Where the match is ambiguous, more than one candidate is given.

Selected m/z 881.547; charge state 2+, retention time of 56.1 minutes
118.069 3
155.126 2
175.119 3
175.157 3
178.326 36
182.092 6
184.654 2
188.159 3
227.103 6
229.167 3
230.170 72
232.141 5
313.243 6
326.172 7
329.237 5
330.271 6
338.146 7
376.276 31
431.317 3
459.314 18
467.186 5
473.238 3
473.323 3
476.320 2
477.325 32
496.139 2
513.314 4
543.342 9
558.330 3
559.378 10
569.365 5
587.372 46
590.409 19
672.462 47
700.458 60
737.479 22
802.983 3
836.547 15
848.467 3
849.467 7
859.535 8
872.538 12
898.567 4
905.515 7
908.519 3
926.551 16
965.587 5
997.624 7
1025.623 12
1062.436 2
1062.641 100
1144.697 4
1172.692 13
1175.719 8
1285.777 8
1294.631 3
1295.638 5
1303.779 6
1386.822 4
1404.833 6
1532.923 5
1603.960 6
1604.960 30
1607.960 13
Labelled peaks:
1062.641: y7
230.170: tag ion
700.458: b4
672.462: a4
587.372: b3
477.325: y2
376.276: y1
737.479: y4
590.409: y3
459.314: b2
926.551: b6
836.547: y5
1172.692: b8
1025.623: b7
872.538: prec-H2O^2
559.378: a3
1285.777: b9
1175.719: y8
997.624: a7
326.172: PEV internal
227.103: PE internal
1404.833: y10
330.271: a1
1303.779: y9
569.365: b3-H2O
965.587: y6
1144.697: a8
513.314: b7^2
1386.822: b10
473.238: PEVF internal
431.317: a2
Top hit: K(tmt)TQIPEVFLTK(tmt) [high]
Chemical formula: C77[13C]8H142N16[15N]2O21
Intensity explained: 75%
Bonds covered: 10 of 10
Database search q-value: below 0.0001
Source protein: Vitamin D-binding protein (GC, Q3MHN5)
Organism: Bos taurus
Neutral mass: 1761.079 Da

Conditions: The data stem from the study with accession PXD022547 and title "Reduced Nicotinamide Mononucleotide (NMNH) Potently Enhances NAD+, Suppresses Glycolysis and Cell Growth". The biological source of the sample is Homo sapiens. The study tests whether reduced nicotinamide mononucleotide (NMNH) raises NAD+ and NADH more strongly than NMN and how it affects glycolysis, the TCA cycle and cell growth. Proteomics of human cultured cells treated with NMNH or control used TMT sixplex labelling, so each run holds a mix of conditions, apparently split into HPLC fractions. Experimental condition: material: cultured cells. Proteolytic enzyme: trypsin. Fragmentation by HCD; spectra measured on Orbitrap Fusion Lumos.